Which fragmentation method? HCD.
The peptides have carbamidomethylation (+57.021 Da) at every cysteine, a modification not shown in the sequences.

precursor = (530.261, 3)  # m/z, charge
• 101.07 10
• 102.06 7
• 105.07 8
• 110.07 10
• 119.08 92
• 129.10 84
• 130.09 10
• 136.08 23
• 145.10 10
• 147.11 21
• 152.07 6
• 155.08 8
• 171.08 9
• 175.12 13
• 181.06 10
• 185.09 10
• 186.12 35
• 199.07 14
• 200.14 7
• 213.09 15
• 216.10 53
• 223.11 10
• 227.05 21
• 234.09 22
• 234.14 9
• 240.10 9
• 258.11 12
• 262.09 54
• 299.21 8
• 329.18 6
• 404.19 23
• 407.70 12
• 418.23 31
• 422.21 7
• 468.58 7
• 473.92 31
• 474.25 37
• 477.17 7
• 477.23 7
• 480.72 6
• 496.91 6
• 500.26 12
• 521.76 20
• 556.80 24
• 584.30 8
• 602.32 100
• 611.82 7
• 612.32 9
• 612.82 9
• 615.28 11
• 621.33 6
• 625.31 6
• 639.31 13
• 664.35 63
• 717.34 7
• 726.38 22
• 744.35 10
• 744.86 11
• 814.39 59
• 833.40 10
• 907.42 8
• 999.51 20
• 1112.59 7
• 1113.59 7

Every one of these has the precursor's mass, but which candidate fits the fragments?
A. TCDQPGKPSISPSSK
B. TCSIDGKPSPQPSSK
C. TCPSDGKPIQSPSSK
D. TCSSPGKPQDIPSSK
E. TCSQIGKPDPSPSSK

Answer: E, TCSQIGKPDPSPSSK. Matched b and y ions: 6 for A, 6 for B, 6 for C, 6 for D and 15 for E.

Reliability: very high
Fragment assignments:
101.07	immonium Q
129.10	y1-18
130.09	y1-17
147.11	y1
234.09	a2
234.14	y2
262.09	b2
299.21	IGK internal
329.18	SQI internal
407.70	y8^2+
418.23	y4
477.17	b4
500.26	y10^2+
556.80	y11^2+
584.30	y6-18
602.32	y6
611.82	y12-18^2+
612.32	y12-17^2+
612.82	y12-17^2+ isotope
664.35	y13^2+
717.34	y7
744.35	y14^2+
814.39	y8
999.51	y10
1112.59	y11
1113.59	y11 isotope